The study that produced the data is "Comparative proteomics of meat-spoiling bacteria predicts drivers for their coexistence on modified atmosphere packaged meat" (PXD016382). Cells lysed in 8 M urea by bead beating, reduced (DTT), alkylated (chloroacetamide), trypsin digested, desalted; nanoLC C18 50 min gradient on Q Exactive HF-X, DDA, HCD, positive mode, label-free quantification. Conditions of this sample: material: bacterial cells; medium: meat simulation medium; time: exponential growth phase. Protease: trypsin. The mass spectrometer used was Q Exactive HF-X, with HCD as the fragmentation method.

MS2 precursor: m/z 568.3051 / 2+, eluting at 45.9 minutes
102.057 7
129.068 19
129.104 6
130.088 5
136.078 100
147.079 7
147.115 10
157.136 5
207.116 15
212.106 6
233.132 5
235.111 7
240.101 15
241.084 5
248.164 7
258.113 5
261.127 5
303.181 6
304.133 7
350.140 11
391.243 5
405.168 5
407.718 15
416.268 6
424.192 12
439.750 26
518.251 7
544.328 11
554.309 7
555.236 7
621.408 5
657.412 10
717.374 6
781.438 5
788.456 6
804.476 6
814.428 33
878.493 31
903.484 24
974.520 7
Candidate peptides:
  EQPC(+57.02)FLLTK, probability 0.99
PTMs: carbamidomethylation on C4
Precursor error: +18.8 ppm
Intensity explained: 28%
Bonds covered: 5 of 8
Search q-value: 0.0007
Neutral mass: 1134.596 Da
Annotation: 102.057 is a1, 129.104 is y1-18, 130.088 is y1-17, 147.115 is y1, 240.101 is b2-18, 241.084 is b2-17, 248.164 is y2, 258.113 is b2, 405.168 is internal-PC(+57.02)F, 439.750 is y7^2, 518.251 is internal-PC(+57.02)FL, 621.408 is y5, 781.438 is y6, 878.493 is y7